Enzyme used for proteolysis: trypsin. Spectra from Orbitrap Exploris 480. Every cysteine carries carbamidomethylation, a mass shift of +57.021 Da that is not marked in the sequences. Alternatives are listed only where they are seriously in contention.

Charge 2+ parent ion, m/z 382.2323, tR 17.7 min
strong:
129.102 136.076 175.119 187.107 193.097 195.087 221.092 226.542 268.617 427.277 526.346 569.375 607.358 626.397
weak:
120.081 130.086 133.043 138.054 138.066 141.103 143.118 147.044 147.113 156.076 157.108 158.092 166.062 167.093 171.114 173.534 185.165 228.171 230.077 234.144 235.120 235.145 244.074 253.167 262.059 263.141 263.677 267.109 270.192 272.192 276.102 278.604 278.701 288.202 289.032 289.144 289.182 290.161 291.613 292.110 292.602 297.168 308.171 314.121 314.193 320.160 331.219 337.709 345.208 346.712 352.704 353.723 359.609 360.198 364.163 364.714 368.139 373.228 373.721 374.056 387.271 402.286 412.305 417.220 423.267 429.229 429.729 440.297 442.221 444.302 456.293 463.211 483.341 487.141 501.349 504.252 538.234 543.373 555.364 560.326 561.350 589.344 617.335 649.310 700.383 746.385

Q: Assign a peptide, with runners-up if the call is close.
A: HGILRPA
Reliability: probable
Alternatives: -

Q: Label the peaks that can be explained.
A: {"a2": 167.093, "y2": 187.107, "b2": 195.087, "b5^2": 289.182, "b3-18": 290.161, "b3": 308.171, "b6^2": 337.709, "prec-18^2": 373.228, "prec-17^2": 373.721, "int GILR": 440.297, "y4": 456.293, "b5-17": 560.326, "y5": 569.375, "y6": 626.397}

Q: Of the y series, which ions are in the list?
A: y2, y4, y5 and y6.

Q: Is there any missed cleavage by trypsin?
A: None were missed.